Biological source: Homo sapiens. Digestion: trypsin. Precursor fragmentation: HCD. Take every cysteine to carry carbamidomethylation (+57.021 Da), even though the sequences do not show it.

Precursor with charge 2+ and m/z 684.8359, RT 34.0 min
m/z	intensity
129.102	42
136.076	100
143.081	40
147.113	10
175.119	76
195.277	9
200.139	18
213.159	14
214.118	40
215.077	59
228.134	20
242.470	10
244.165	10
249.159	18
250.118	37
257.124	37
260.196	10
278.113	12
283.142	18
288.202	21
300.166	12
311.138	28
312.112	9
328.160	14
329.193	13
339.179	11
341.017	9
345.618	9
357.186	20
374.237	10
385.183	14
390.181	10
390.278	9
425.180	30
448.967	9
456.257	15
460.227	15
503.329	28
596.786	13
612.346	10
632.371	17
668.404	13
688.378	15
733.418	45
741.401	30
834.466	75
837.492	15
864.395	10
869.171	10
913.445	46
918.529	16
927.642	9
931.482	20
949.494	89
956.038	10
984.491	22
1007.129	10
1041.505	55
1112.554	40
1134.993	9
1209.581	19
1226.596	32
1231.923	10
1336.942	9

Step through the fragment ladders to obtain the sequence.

The 2+ precursor ion, m/z 684.8359, has neutral mass 1367.657 Da.

Stepping through the y ions from the C-terminus, beginning from water plus a proton (19.018):
y1 175.119: +156.101 = R
y2 288.202: +113.083 = L/I
y4 503.329: +215.127 = a mass that would fit K + S
y5 632.371: +129.042 = E
y6 733.418: +101.047 = T
y7 834.466: +101.048 = T
y8 949.494: +115.028 = D
y9 1112.554: +163.060 = Y
y10 1226.596: +114.042 = N
From the last y ion to the whole peptide (MH+): 142.07 = a mass that would fit A + A

b ions: N-terminus first, starting mass one proton (1.007):
b ion 143.081: +142.074 = a mass that would fit A + A
b ion 257.124: +114.043 = N

What the steps support is {142.074}NYDTTE{215.127}LR; they leave the rest open. L = Leu or Ile.

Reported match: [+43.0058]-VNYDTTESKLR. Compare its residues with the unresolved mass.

[+43.0058]-V accounts for the 142.074 gap (calc. 142.074).
SK accounts for the 215.127 gap (calc. 215.127).
Total: 1367.668 Da calculated, 1367.657 Da from the precursor.

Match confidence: 0.90
Ion assignments:
136.076: imm. Y
949.494: y8
175.119: y1
834.466: y7
733.418: y6
1112.554: y9
143.081: b1
257.124: b2
250.118: internal NY-CO
1226.596: y10
503.329: y4
288.202: y2
931.482: y8-H2O
1209.581: y10-NH3
632.371: y5
278.113: internal NY